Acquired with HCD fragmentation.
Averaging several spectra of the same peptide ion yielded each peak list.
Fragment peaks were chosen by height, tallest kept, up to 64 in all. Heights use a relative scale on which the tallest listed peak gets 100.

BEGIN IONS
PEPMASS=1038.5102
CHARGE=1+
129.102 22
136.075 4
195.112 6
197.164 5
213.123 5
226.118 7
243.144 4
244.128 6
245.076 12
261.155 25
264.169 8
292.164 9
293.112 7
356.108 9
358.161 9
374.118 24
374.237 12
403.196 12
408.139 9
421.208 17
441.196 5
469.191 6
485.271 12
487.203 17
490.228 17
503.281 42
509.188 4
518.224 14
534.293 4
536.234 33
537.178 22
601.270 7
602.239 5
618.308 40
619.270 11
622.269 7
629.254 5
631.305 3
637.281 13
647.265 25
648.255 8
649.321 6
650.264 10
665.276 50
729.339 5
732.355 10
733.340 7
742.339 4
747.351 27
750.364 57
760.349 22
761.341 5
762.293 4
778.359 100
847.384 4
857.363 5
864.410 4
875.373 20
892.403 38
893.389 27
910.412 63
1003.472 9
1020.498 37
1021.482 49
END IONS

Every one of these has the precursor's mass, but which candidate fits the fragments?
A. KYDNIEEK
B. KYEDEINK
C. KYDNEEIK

KYEDEINK, option B.

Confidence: 0.99
What each peak is: 129.10 (y1-18) | 136.08 (imm Y) | 243.14 (y2-18) | 245.08 (int. ED) | 261.16 (y2) | 264.17 (a2) | 292.16 (b2) | 293.11 (int. YE) | 356.11 (int. EDE-18) | 358.16 (int. DEI) | 374.12 (int. EDE) | 374.24 (y3) | 408.14 (int. YED) | 421.21 (b3) | 485.27 (y4-18) | 487.20 (int. EDEI) | 503.28 (y4) | 518.22 (b4-18) | 536.23 (b4) | 537.18 (int. YEDE) | 618.31 (y5) | 637.28 (a5) | 647.27 (b5-18) | 648.26 (b5-17) | 665.28 (b5) | 729.34 (y6-18) | 747.35 (y6) | 750.36 (a6) | 760.35 (b6-18) | 761.34 (b6-17) | 778.36 (b6) | 864.41 (a7) | 875.37 (b7-17) | 892.40 (b7) | 893.39 (y7-17) | 910.41 (y7) | 1020.50 (precursor-18) | 1021.48 (precursor-17)